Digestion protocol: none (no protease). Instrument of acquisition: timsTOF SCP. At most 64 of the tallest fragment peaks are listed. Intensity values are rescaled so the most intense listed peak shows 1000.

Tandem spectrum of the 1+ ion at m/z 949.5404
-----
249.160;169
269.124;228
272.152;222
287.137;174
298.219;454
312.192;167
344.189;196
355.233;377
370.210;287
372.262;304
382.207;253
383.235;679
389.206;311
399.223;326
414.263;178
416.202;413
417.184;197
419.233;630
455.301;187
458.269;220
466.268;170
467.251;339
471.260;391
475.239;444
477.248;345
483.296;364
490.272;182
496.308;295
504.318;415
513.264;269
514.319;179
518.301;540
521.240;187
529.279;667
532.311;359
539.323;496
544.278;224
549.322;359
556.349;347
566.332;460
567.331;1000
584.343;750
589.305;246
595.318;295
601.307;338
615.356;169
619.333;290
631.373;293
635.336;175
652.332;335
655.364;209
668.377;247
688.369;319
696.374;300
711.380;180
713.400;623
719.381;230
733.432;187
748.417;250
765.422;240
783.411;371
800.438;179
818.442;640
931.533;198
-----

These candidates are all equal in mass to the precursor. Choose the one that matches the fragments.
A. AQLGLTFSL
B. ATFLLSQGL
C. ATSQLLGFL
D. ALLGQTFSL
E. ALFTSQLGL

ALLGQTFSL, option D. Looking at matched b and y ions, we get 5 for A, 1 for B, 1 for C, 9 for D and 2 for E.

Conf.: near certain
Explained peaks: b6 at 584.343 | b8 at 818.442 | b7-H2O at 713.400 | b6-H2O at 566.332 | b3 at 298.219 | b4 at 355.233 | b5 at 483.296 | a6 at 556.349 | y4 at 467.251 | y6 at 652.332 | y5 at 595.318 | y7 at 765.422 | internal-GQT-H2O at 269.124 | parent-H2O at 931.533 | a5 at 455.301 | b8-H2O at 800.438 | internal-GQT at 287.137 | b5-NH3 at 466.268